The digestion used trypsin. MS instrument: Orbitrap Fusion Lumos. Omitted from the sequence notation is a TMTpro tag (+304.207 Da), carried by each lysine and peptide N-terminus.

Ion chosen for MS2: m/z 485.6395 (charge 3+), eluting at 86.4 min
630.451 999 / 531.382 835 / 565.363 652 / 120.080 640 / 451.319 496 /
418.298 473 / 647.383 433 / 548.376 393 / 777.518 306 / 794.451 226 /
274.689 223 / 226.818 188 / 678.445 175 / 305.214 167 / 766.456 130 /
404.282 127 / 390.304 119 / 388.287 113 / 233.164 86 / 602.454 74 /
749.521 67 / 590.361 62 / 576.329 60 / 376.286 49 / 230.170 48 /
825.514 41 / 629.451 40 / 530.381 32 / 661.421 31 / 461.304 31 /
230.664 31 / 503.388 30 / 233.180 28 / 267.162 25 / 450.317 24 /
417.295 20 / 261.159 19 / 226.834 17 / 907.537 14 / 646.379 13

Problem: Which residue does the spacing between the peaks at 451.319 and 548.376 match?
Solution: Between the peaks lies a gap of 97.057, matching proline (P), for which the residue mass is 97.053.

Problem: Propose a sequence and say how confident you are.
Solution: VWGFLPK
Posterior probability: 99%

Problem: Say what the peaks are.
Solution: imm(F) 120.08 | y1 451.32 | b3 647.38 | y2 548.38 | b4 794.45 | y2++ 274.69 | intact tag 305.21 | a4 766.46 | b1 404.28 | b2 590.36 | a1 376.29 | b5 907.54

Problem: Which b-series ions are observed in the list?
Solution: b1, b2, b3, b4 and b5.

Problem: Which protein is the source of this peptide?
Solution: Signal peptidase I (lepB, Q6MPK1), residues 216 to 222.

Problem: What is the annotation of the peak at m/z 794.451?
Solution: m/z 794.451 is due to b4, that is, the first 4 residues (VWGF), charge 1+.

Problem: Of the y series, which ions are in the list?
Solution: y1 and y2.